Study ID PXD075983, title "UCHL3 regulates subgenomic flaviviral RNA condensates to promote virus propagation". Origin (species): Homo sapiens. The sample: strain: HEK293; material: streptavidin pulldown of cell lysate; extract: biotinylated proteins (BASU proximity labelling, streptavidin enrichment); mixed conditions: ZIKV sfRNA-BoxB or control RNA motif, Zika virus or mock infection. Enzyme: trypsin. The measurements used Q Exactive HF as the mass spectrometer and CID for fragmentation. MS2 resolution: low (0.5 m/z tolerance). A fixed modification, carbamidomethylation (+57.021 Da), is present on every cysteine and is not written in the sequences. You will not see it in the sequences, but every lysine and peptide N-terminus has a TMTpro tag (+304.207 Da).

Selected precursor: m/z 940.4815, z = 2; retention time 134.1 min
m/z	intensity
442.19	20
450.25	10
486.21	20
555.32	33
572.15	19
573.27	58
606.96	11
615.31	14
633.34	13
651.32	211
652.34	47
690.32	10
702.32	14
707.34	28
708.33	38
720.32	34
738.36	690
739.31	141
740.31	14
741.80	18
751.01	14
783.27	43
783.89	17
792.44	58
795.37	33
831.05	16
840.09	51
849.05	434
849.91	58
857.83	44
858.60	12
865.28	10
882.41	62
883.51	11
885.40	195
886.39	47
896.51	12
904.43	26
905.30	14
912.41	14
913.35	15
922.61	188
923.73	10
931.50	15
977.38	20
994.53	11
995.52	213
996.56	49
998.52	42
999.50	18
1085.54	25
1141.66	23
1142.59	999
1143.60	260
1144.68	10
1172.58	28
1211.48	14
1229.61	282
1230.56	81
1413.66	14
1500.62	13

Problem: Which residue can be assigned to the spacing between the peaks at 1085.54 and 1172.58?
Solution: Delta = 87.04; match: serine (S) (residue mass 87.03).

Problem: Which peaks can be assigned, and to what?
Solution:
  651.32 y6
  652.34 y6 isotope
  708.33 b5
  720.32 y7-H2O
  738.36 y7
  739.31 y7 isotope
  795.37 b6
  882.41 b7
  883.51 b7 isotope
  885.40 y8
  886.39 y8 isotope
  977.38 b8-H2O
  995.52 b8
  996.56 b8 isotope
  998.52 y9
  999.50 y9 isotope
  1085.54 y10
  1142.59 b9
  1143.60 b9 isotope
  1172.58 y11
  1229.61 b10
  1230.56 b10 isotope

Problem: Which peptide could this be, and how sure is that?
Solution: SASSASSLFSPSSTLF (99%)

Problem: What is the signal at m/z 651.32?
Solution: The ion observed at m/z 651.32 is y6. It represents the last 6 residues (PSSTLF), charge 1+.

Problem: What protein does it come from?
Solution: Pumilio homolog 1 (PUM1, Q14671), residues 797 to 812.

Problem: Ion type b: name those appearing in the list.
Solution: b5, b6, b7, b8, b9 and b10.

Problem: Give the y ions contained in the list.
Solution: y6, y7, y8, y9, y10 and y11.